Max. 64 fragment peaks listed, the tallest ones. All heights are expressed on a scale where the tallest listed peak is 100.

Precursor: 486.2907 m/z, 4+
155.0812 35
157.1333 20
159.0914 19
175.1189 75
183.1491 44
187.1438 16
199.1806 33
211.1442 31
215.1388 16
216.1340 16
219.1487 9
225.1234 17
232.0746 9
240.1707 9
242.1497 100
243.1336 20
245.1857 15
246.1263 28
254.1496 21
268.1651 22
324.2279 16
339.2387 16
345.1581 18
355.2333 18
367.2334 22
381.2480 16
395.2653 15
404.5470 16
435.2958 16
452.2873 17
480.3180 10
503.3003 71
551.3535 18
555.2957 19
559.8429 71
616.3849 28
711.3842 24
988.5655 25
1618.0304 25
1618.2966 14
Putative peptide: VGPLLAC[Carbamidomethyl]IIGTQFRKLR [99%]
PTMs: carbamidomethylation on C7
Explained intensity: 47%
Bonds covered: 8 of 16
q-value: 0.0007
Source protein: Myeloperoxidase (MPO, P05164)
Neutral mass: 1941.134 Da
Order not fixed by the main ion series: V1-P3, G10-L16
Labelled peaks: y1 at 175.1189, b3 at 254.1496, internal GPL at 268.1651, internal PLL at 324.2279, a4 at 339.2387, internal LAC[Carbamidomethyl] at 345.1581, b4 at 367.2334, internal GPLL at 381.2480, internal PLLA at 395.2653, b5 at 480.3180, y8^2 at 503.3003, b6 at 551.3535, internal PLLAC[Carbamidomethyl] at 555.2957, y9^2 at 559.8429, y10^2 at 616.3849, b7 at 711.3842, y8-NH3 at 988.5655

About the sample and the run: Species: Homo sapiens. The sample: material: neutrophil extracellular trap proteins (nuclease-released); treatment: PMA (phorbol 12-myristate 13-acetate); dose: 50 nM; time: 4 h stimulation; medium: RPMI 1640 with 2% human AB serum. The protease here was trypsin. Instrument = Q Exactive.